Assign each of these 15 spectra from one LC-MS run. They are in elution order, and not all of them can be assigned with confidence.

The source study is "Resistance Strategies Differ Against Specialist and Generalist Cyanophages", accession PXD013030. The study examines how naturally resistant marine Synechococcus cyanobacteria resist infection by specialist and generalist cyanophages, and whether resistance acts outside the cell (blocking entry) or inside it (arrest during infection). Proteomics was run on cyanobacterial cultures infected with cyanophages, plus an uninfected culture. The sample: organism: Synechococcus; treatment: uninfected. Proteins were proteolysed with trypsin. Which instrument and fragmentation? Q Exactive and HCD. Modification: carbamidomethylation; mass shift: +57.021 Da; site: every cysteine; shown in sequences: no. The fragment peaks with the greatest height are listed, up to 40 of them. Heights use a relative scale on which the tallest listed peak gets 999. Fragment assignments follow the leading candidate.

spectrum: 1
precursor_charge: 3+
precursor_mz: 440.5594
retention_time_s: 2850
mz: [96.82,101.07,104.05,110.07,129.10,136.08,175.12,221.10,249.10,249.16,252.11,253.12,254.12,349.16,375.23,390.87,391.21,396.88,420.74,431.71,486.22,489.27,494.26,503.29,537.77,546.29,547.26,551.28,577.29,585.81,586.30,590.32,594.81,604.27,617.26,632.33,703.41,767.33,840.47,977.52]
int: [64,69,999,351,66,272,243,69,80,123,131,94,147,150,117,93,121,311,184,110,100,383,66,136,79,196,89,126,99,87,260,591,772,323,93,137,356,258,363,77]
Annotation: no ion series assigned
Leading candidate: unidentified

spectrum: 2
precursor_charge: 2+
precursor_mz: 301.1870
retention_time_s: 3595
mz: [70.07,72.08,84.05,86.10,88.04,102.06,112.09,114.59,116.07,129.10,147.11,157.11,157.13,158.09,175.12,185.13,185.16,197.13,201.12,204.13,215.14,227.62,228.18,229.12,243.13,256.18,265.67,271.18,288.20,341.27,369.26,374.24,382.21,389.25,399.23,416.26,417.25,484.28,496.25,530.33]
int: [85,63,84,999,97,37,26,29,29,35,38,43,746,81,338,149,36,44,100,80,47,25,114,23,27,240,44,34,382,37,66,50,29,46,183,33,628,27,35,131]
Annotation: 147.11 [y1] | 204.13 [y2] | 374.24 [y4] | 530.33 [y6] | 265.67 [y6^2] | 129.10 [y1-18] | 72.08 [imm(V)] | 86.10 [imm(L/I)]
Leading candidate: AVGGLGK (0.45)

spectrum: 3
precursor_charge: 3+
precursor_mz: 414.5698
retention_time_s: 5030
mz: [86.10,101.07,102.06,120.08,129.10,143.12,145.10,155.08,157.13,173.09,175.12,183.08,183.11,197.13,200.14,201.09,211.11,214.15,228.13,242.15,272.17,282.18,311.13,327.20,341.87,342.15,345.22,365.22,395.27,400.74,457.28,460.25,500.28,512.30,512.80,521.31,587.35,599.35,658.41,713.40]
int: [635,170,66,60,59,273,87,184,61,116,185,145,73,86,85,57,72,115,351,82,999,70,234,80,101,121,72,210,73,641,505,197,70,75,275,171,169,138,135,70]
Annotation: 175.12 [y1] | 400.74 [y6^2] | 500.28 [y8^2] | 102.06 [a1] | 86.10 [imm(L/I)] | 101.07 [imm(Q)]
Leading candidate: ELAQQVRELR (0.50)

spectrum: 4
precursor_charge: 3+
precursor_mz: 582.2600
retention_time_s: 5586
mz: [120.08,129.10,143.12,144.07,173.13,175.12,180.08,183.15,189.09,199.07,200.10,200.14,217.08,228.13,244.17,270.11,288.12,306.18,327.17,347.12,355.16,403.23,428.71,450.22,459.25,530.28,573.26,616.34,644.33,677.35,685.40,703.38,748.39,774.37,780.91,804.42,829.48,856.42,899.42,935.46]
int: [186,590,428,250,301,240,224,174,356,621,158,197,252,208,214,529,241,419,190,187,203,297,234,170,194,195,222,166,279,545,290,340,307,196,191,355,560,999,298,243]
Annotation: no ion series assigned
Leading candidate: unassigned

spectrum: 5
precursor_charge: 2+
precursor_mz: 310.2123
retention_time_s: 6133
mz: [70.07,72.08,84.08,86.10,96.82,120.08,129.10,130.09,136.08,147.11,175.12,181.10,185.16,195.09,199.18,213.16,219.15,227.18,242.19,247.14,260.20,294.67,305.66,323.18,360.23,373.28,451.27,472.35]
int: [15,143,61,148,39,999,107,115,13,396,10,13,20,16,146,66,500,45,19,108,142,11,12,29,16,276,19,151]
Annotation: no ion series assigned
Leading candidate: no peptide assigned

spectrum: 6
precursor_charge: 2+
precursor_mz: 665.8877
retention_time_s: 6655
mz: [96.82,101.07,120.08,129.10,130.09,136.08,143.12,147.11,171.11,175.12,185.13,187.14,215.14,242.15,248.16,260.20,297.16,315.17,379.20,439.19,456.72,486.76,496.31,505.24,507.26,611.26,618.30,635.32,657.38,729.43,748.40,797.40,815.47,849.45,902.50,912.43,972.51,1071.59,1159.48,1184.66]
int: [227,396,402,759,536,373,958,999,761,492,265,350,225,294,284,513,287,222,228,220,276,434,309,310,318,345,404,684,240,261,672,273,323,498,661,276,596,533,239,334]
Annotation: 147.11 [y1] | 260.20 [y2] | 729.43 [b7] | 972.51 [b9] | 486.76 [b9^2] | 1071.59 [b10] | 1184.66 [b11] | 129.10 [y1-18] | 130.09 [y1-17] | 657.38 [precursor-17^2]
Leading candidate: RVSTSVVNEVLK (0.85)
Elemental formula: C57H103N17O19
Bonds covered: 4 of 11
Stretches of unproven order: R1-V7, N8-E9

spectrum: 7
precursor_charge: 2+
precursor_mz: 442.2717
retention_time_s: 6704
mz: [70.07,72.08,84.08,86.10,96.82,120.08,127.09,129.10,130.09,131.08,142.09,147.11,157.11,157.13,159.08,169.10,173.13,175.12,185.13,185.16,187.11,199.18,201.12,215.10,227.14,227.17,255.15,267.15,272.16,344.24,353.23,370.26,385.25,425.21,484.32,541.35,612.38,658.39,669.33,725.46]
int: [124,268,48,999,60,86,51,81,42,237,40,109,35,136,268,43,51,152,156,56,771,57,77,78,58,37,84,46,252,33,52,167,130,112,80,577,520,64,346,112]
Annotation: no ion series assigned
Leading candidate: no confident match

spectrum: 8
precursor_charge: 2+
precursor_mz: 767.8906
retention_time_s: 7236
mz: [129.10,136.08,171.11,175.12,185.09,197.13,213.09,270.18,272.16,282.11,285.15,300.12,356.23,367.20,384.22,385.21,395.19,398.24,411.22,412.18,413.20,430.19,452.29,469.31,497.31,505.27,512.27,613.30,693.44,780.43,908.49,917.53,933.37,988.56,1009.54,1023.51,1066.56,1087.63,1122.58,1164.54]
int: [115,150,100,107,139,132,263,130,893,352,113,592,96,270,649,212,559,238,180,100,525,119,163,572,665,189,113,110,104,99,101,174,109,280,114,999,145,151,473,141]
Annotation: no ion series assigned
Leading candidate: no peptide assigned

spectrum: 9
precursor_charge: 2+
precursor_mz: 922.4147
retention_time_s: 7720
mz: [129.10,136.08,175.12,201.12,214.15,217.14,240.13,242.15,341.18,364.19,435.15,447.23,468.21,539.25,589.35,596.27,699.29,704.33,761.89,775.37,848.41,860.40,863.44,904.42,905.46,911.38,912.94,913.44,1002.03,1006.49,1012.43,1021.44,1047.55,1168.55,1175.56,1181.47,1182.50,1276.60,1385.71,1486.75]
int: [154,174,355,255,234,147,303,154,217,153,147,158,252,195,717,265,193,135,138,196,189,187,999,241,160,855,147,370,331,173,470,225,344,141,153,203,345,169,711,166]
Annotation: no ion series assigned
Leading candidate: unidentified

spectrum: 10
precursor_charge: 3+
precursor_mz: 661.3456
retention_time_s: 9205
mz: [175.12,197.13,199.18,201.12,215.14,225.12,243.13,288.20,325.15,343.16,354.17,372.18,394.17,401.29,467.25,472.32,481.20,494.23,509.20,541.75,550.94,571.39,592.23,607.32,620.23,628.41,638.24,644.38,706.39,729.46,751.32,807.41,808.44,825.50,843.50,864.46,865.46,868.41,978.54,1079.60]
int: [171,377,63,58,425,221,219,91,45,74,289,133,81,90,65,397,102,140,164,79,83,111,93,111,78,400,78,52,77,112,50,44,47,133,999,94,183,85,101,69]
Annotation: no ion series assigned
Leading candidate: no peptide assigned

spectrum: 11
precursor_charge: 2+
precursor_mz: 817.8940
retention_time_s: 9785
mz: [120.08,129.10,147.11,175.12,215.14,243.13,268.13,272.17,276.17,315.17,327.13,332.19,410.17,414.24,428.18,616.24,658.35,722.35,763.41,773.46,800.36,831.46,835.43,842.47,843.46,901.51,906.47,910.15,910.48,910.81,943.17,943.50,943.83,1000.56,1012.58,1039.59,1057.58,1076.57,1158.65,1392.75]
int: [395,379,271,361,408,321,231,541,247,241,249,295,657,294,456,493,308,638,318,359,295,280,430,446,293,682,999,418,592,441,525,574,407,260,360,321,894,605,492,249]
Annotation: no ion series assigned
Leading candidate: none found

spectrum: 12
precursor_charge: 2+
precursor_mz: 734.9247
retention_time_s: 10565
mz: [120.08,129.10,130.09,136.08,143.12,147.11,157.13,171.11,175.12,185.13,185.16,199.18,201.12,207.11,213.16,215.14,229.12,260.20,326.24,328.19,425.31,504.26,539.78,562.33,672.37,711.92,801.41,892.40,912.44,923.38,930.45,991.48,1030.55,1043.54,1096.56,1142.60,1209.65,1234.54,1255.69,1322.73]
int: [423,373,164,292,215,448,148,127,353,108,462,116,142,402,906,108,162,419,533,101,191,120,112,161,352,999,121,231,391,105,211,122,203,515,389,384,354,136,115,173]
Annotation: no ion series assigned
Leading candidate: not identified

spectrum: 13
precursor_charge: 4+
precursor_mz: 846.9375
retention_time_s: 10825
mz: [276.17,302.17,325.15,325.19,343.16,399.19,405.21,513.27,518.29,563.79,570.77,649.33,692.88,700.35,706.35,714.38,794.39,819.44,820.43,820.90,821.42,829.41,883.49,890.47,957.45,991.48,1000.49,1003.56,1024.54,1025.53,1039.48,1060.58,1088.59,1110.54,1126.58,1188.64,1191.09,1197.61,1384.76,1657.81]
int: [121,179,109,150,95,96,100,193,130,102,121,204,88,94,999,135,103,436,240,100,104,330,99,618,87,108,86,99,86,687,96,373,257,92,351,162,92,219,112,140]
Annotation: no ion series assigned
Leading candidate: not identified

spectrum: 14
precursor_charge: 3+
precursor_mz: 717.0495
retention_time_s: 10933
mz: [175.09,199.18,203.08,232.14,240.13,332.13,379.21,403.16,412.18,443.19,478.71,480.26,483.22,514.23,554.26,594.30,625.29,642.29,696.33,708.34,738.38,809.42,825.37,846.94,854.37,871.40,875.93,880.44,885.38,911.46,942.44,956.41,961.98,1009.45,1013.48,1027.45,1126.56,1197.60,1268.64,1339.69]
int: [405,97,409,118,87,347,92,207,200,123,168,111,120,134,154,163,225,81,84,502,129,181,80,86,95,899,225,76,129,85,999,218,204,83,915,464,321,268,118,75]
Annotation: 846.94 [y14^2] | 911.46 [y15^2] | 961.98 [y16^2] | 809.42 [b14^2] | 594.30 [b10-18^2] | 708.34 [b12-18^2] | 199.18 [a2]
Leading candidate: LLTEAYENRDEVALIPFR (0.60)

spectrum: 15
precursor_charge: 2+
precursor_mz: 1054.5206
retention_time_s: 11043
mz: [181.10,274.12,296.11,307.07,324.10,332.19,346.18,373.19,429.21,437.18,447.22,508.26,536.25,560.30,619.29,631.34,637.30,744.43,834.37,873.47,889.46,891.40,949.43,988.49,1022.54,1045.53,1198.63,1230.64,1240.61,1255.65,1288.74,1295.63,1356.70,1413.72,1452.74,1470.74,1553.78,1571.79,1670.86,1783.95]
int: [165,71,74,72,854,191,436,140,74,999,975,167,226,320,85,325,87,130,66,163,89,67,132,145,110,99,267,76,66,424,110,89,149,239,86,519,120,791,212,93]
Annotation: no ion series assigned
Leading candidate: no reliable match